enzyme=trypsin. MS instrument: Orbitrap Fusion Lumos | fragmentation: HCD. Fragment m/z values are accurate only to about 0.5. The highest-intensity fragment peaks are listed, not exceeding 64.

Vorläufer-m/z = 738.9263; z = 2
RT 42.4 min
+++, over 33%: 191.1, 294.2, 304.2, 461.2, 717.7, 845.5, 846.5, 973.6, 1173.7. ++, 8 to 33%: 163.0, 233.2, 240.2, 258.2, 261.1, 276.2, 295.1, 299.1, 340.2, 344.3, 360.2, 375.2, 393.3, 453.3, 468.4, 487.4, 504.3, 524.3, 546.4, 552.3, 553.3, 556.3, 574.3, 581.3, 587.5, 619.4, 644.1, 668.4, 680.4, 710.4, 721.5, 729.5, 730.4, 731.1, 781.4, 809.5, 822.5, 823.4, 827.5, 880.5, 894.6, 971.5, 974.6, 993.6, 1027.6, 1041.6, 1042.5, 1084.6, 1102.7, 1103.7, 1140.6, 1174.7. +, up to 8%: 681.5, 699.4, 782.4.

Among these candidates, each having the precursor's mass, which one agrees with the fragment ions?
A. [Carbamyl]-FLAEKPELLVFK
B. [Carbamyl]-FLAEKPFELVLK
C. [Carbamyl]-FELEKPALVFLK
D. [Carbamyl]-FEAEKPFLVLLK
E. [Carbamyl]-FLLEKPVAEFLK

[Carbamyl]-FLAEKPELLVFK, option A. Matched b and y ions: 17 for A, 12 for B, 4 for C, 3 for D and 6 for E.

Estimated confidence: high
Fragment annotation: 163.0 is a1, 191.1 is b1, 276.2 is a2 or y2-H2O, 294.2 is y2, 304.2 is b2, 375.2 is b3, 393.3 is y3, 487.4 is y8 2+, 504.3 is b4, 587.5 is y10 2+, 619.4 is y5, 644.1 is y11 2+, 729.5 is b6, 827.5 is y7-H2O, 845.5 is y7, 846.5 is y7 M+1, 971.5 is b8, 973.6 is y8, 974.6 is y8 M+1, 1084.6 is b9, 1102.7 is y9, 1103.7 is y9 M+1, 1173.7 is y10, 1174.7 is y10 M+1